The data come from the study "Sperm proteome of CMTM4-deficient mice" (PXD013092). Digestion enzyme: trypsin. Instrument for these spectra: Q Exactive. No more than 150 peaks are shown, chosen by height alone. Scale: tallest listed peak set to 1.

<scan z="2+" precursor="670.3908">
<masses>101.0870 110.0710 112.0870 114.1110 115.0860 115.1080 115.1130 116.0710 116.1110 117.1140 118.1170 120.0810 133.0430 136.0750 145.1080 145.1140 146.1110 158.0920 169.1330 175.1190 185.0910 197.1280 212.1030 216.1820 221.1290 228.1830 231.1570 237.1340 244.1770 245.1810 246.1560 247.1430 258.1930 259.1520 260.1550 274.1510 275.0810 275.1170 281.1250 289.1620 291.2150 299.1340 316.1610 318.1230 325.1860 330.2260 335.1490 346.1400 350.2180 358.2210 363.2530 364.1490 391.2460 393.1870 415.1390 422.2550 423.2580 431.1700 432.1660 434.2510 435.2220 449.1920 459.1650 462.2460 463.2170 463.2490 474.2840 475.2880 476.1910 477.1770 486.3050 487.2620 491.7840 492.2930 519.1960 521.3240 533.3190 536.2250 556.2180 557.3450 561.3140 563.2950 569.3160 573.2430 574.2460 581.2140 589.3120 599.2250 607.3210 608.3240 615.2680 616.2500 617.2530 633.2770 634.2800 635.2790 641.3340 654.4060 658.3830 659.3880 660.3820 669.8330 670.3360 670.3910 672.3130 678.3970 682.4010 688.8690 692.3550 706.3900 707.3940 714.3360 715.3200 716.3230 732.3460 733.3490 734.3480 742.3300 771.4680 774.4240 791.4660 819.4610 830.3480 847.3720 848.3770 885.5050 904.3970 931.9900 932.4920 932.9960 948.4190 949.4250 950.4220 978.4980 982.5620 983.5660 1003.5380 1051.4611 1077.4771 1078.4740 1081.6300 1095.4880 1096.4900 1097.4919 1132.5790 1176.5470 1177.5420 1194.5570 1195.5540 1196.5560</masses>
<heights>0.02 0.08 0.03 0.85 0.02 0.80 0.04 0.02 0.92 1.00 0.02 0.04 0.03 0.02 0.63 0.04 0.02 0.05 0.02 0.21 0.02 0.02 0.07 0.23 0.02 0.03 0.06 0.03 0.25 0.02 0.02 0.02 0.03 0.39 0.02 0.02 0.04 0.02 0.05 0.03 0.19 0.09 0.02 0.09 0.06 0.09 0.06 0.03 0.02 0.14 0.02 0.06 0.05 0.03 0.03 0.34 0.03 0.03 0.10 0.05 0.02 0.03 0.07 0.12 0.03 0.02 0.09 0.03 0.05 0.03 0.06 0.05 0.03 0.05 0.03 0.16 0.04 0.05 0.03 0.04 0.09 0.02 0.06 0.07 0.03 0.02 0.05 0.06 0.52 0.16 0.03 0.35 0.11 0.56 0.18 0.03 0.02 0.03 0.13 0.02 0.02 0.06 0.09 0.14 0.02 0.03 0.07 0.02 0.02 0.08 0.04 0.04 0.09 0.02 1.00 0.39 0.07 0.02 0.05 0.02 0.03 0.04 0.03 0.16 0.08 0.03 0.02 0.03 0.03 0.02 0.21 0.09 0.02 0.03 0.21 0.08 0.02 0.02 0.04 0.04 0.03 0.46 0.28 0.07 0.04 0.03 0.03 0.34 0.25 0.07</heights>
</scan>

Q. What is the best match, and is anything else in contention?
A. (itraq4)-NVPNLHVMK(itraq4)
Reliability: 99%

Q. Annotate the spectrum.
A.
* 110.0710 = H immonium
* 114.1110 = reporter ion
* 115.1080 = reporter ion
* 115.1130 = reporter ion
* 116.1110 = reporter ion
* 117.1140 = reporter ion
* 118.1170 = reporter ion M+1
* 145.1080 = cleaved tag
* 146.1110 = cleaved tag M+1
* 231.1570 = a1+
* 259.1520 = b1+
* 260.1550 = b1+ M+1
* 291.2150 = y1+
* 325.1860 = int(PNL)
* 330.2260 = a2+
* 350.2180 = int(LHV)
* 358.2210 = b2+
* 422.2550 = y2+
* 423.2580 = y2+ M+1
* 462.2460 = int(PNLH)
* 463.2490 = int(PNLH) M+1
* 491.7840 = y7++
* 521.3240 = y3+
* 561.3140 = int(PNLHV)
* 569.3160 = b4+
* 654.4060 = a5+
* 658.3830 = y4+
* 659.3880 = y4+ M+1
* 670.3910 = precursor++
* 682.4010 = b5+
* 692.3550 = int(PNLHVM)
* 771.4680 = y5+
* 791.4660 = a6+
* 819.4610 = b6+
* 885.5050 = y6+
* 982.5620 = y7+
* 983.5660 = y7+ M+1
* 1081.6300 = y8+